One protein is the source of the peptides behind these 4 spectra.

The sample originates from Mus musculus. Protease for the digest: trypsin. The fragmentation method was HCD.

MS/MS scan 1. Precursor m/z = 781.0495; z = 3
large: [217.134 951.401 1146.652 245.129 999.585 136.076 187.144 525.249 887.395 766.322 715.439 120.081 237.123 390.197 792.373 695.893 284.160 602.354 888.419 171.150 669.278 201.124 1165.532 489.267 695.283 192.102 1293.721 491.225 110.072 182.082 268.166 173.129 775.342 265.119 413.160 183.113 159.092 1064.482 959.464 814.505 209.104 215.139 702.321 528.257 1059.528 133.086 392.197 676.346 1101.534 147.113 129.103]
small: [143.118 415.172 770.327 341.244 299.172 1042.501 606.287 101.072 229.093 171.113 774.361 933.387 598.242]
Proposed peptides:
1. YTLNNWLATVTLGQAGM[Oxidation]HATY (prob. 99%)
Peak assignments: 182.082: y1 +Y | 491.225: y4 +HAT | 695.283: y6 +GM[Oxidation] | 766.322: y7 +A | 951.401: y9 +GQ | 1064.482: y10 +L | 1165.532: y11 +T | 265.119: b2 +YT | 606.287: b5 +LNN | 792.373: b6 +W | 702.321: y7-64 | 933.387: y9-18 | 1101.534: y11-64 | 774.361: b6-18 | 775.342: b6-17 | 888.419: b7-17 | 959.464: b8-17 | 1059.528: b9-18 | 237.123: a2 | 299.172: internal-LGQ | 413.160: internal-AGM[Oxidation]H | 415.172: internal-NNW | 528.257: internal-LNNW | 101.072: imm(Q) | 110.072: imm(H) | 136.076: imm(Y) | 159.092: imm(W)

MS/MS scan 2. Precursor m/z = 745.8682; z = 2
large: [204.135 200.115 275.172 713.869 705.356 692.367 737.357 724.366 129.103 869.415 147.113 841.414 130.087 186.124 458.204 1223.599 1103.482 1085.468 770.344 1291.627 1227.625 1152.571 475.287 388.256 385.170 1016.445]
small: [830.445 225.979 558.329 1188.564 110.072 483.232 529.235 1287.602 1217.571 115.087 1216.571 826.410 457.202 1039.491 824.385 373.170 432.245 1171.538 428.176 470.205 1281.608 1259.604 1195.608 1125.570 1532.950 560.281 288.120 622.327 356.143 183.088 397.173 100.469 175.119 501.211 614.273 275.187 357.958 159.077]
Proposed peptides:
1. [Carbamyl]-RPGEEGTVM[Oxidation]SLAGK (prob. 85%)
Peak assignments: 147.113: y1 +K | 204.135: y2 +G | 275.172: y3 +A | 388.256: y4 +L | 475.287: y5 +S | 622.327: y6 +M[Oxidation] | 1291.627: y13 | 200.115: b1 +[Carbamyl]-R | 483.232: b4 +PGE | 770.344: b7 +EGT | 869.415: b8 +V | 1016.445: b9 +M[Oxidation] | 1103.482: b10 +S | 1216.571: b11 +L | 1287.602: b12 +A | 129.103: y1-18 | 130.087: y1-17 | 186.124: y2-18 | 558.329: y6-64 | 1227.625: y13-64 | 1085.468: b10-18 | 1152.571: b11-64 | 1223.599: b12-64 | 841.414: a8 | 1188.564: a11 | 1259.604: a12 | 713.869: precursor-64^2 | 737.357: precursor-17^2 | 159.077: internal-GT | 288.120: internal-EGT | 1217.571: b11+i

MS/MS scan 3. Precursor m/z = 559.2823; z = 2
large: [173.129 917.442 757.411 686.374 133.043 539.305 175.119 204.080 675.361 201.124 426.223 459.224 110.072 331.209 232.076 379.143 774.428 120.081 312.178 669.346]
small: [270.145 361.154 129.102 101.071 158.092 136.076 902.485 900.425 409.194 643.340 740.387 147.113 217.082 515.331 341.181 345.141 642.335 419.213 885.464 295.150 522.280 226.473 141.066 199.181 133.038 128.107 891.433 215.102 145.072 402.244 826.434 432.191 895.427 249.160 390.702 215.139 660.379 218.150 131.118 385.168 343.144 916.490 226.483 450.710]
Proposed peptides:
1. SLC[Carbamidomethyl]AFLNHR (prob. 99%)
Peak assignments: 175.119: y1 +R | 312.178: y2 +H | 426.223: y3 +N | 539.305: y4 +L | 686.374: y5 +F | 757.411: y6 +A | 917.442: y7 +C[Carbamidomethyl] | 459.224: y7^2 | 201.124: b2 +SL | 361.154: b3 +C[Carbamidomethyl] | 432.191: b4 +A | 158.092: y1-17 | 295.150: y2-17 | 409.194: y3-17 | 522.280: y4-17 | 669.346: y5-17 | 740.387: y6-17 | 450.710: y7-17^2 | 343.144: b3-18 | 173.129: a2 | 204.080: internal-C[Carbamidomethyl]A-28 | 232.076: internal-C[Carbamidomethyl]A | 379.143: internal-C[Carbamidomethyl]AF | 110.072: imm(H) | 120.081: imm(F) | 133.043: imm(C(cam))

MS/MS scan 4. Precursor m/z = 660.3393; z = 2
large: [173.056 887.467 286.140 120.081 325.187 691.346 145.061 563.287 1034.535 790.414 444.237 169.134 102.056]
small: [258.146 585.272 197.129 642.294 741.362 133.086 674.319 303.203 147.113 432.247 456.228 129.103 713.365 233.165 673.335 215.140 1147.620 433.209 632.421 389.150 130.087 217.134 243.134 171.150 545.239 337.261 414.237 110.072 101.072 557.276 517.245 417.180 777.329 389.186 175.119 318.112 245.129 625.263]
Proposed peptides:
1. [Carbamyl]-ELFPVQMEGVK (prob. 90%)
Peak assignments: 147.113: y1 +K | 303.203: y3 +GV | 432.247: y4 +E | 563.287: y5 +M | 691.346: y6 +Q | 790.414: y7 +V | 887.467: y8 +P | 444.237: y8^2 | 1034.535: y9 +F | 1147.620: y10 +L | 173.056: b1 +[Carbamyl]-E | 286.140: b2 +L | 433.209: b3 +F | 129.103: y1-18 | 130.087: y1-17 | 414.237: y4-18 | 673.335: y6-18 | 674.319: y6-17 | 145.061: a1 | 258.146: a2 | 169.134: internal-PV-28 | 197.129: internal-PV | 217.134: internal-FP-28 | 245.129: internal-FP | 318.112: internal-MEG | 325.187: internal-PVQ | 389.150: internal-QME | 417.180: internal-MEGV | 456.228: internal-PVQM | 585.272: internal-PVQME | 642.294: internal-PVQMEG | 101.072: imm(Q) | 102.056: imm(E) | 120.081: imm(F)

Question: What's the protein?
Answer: Mitochondrial import receptor subunit TOM40 homolog (Tomm40, Q9QYA2).

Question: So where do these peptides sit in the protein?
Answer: ELFPVQMEGVK (92-102), RPGEEGTVMSLAGK (240-253), YTLNNWLATVTLGQAGMHATY (254-274), SLCAFLNHR (340-348).

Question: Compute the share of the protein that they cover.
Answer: The coverage comes to 55 of 361 residues, or 15%.